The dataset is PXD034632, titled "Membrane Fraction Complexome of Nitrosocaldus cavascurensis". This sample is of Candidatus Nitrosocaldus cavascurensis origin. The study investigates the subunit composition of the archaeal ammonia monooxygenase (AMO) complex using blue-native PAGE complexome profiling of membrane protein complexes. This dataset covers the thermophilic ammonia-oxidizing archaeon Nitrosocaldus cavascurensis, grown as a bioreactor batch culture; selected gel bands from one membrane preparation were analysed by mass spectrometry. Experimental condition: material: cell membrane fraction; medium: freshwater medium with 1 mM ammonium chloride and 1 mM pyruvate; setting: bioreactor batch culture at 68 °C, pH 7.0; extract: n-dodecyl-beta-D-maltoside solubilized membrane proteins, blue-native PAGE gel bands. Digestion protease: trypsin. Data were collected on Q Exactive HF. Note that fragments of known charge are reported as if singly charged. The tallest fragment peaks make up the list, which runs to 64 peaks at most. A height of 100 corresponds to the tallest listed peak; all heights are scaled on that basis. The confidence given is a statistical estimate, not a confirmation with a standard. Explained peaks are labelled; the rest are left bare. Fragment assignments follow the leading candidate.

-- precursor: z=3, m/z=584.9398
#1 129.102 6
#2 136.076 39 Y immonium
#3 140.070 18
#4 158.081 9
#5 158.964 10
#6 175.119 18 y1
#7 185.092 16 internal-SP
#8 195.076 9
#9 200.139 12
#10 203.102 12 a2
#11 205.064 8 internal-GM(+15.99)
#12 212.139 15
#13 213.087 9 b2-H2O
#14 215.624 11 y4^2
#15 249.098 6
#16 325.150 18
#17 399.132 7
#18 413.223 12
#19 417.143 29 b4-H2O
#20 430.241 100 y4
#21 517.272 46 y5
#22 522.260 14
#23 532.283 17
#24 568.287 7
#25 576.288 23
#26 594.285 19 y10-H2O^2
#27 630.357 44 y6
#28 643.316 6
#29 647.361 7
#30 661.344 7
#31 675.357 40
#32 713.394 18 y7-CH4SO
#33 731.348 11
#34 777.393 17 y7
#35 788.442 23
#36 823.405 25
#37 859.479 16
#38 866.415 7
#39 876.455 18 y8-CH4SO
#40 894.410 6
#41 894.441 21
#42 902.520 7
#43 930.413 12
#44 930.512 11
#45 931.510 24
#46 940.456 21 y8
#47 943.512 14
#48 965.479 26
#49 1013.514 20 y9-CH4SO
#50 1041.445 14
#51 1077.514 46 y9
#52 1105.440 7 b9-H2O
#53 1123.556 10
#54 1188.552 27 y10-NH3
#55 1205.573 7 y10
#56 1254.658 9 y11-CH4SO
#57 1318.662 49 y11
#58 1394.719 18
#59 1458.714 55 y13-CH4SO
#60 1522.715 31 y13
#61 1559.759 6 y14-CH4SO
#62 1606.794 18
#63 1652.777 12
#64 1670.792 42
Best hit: ETGM(+15.99)LQHYM(+15.99)LSPASR - 99%
Mods: oxidation on M4 and oxidation on M9
Molecular formula: C73H117N21O25S2
Theoretical neutral mass: 1751.7971 Da
Precursor mass error: +0.3 ppm
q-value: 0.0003
Source protein: ABC transmembrane type-2 domain-containing protein (NCAV_1284, A0A2K5AS25)
Taxon: Candidatus Nitrosocaldus
Precursor neutral mass: 1751.798 Da